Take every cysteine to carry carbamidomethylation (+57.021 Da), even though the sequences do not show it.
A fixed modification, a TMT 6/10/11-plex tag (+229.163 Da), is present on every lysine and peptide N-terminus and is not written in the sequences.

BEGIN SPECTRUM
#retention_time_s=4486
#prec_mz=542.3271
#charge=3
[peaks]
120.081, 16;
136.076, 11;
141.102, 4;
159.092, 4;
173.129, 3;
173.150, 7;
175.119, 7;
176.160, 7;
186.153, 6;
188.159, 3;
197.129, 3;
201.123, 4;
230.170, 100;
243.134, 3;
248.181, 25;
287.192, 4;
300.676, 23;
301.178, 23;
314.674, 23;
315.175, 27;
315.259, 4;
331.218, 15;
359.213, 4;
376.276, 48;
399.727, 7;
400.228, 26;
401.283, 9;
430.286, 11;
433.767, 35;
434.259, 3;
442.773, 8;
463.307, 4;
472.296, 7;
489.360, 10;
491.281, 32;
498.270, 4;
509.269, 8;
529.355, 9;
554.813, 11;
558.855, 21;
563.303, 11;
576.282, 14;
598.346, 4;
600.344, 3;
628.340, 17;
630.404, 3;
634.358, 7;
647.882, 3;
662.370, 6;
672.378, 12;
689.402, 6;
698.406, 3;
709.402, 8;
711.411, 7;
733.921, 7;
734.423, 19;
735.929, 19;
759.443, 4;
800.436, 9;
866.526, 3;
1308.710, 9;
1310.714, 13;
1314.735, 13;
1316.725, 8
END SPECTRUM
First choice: no reliable match
Precursor neutral mass: 1623.959 Da

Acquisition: The sample analysed here came from Mus musculus. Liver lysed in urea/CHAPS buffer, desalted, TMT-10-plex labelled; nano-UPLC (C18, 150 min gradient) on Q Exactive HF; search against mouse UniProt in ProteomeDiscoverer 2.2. Experimental condition: material: liver. Proteins were subjected to digestion with trypsin. Tandem mass spectra were obtained on Q Exactive HF.